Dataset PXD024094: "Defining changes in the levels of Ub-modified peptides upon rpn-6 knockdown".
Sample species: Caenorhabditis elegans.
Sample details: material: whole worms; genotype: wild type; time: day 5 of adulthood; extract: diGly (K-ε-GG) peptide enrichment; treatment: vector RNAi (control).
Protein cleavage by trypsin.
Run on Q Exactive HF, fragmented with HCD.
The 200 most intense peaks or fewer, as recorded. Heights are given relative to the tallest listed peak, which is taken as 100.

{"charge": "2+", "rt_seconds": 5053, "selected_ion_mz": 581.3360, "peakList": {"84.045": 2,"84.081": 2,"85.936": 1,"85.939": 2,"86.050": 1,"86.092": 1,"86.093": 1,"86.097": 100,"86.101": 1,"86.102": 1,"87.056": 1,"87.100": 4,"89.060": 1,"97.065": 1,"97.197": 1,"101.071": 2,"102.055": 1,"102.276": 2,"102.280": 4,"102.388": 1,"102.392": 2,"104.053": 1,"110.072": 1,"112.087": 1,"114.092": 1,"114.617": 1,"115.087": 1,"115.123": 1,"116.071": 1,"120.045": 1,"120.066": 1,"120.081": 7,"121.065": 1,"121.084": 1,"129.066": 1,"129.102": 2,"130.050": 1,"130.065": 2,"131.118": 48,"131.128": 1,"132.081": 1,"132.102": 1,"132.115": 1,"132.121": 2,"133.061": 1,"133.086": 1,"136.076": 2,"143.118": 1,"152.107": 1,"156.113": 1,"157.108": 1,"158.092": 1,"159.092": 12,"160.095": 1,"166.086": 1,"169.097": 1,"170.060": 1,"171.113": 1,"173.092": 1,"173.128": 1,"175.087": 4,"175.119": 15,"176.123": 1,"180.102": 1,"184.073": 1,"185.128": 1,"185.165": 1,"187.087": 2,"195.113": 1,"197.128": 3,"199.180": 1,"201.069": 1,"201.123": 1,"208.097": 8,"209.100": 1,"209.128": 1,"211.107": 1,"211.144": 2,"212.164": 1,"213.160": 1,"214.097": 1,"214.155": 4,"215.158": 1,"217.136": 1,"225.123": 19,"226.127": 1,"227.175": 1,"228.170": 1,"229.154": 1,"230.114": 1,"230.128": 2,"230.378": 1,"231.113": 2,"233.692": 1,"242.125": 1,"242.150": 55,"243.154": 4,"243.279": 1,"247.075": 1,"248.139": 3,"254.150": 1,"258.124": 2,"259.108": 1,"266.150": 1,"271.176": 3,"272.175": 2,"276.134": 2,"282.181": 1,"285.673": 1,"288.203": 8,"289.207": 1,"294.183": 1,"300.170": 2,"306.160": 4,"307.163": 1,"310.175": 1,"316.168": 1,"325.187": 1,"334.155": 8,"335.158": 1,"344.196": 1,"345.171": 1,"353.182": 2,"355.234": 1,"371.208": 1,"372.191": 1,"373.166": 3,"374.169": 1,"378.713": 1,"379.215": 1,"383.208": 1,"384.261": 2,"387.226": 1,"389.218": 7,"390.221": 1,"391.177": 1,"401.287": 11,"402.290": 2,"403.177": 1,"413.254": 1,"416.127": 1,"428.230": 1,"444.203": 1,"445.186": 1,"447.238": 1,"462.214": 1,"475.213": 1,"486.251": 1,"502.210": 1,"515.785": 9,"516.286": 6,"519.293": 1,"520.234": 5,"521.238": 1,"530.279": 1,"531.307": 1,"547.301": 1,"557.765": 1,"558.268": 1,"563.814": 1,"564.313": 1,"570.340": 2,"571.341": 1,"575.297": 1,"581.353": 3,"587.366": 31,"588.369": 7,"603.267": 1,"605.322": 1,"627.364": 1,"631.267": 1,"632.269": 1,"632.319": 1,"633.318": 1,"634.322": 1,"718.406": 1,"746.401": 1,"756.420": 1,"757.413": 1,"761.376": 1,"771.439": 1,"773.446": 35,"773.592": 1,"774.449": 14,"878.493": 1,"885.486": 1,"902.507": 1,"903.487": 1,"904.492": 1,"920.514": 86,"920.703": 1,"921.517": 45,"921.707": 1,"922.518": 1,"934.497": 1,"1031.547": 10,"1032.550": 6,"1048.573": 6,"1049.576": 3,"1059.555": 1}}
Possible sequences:
1. LQFWWILR [probable]
Calculated mass: 1160.6495 Da; Intensity explained: 77%; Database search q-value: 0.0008; Source protein: Retinoid-inducible serine carboxypeptidase (CELE_Y32F6A.5, G5EDP0); Position in protein: 412-419
Matched peaks: imm L/I at 86.097, y6 at 920.514, b2 at 242.150, y6 13C at 921.517, y5 at 773.446, y4 at 587.366, b2-NH3 at 225.123, y1 at 175.119, y5 13C at 774.449, imm W at 159.092, y3 at 401.287, y7-NH3 at 1031.547, y2 at 288.203, internal-FW at 334.155, y4 13C at 588.369, b3 at 389.218, imm F at 120.081, y7-NH3 13C at 1032.550, y7 at 1048.573, internal-FWW at 520.234, a2 at 214.155, b2 13C at 243.154, internal-FW-CO at 306.160, y7 13C at 1049.576, y2-NH3 at 271.176, internal-QF-CO at 248.139, internal-WW at 373.166, y4-NH3 at 570.340, imm Q-NH3 at 84.045, y3 13C at 402.290, imm Q at 101.071, internal-WI at 300.170, internal-WI-CO at 272.175, internal-QF at 276.134, y3-NH3 at 384.261, internal-FWWI at 633.318, internal-IL at 227.175, b3-NH3 at 372.191, b2-NH3 13C at 226.127, internal-WWI at 486.251, internal-FWW 13C at 521.238, y5-NH3 at 756.420, y6-NH3 at 903.487, internal-IL-CO at 199.180, y5(2+) at 387.226, b3 13C at 390.221, y1-NH3 at 158.092, internal-FW 13C at 335.158, internal-QFW at 462.214, internal-WW-CO at 345.171, imm W 13C at 160.095, b4 at 575.297, y5-NH3(2+) at 378.713, y2 13C at 289.207, imm R-NH3 at 112.087, y6-NH3 13C at 904.492, y6 13C2 at 922.518, internal-FWWI 13C at 634.322, internal-FW-CO 13C at 307.163, y1 13C at 176.123, imm F 13C at 121.084, a4 at 547.301, internal-WIL at 413.254, internal-WW 13C at 374.169, y4-NH3 13C at 571.341, a2 13C at 215.158, y1-H2O at 157.108, b3-H2O at 371.208, b5 at 761.376, y5-NH3(2+) 13C at 379.215, y4-NH3(2+) at 285.673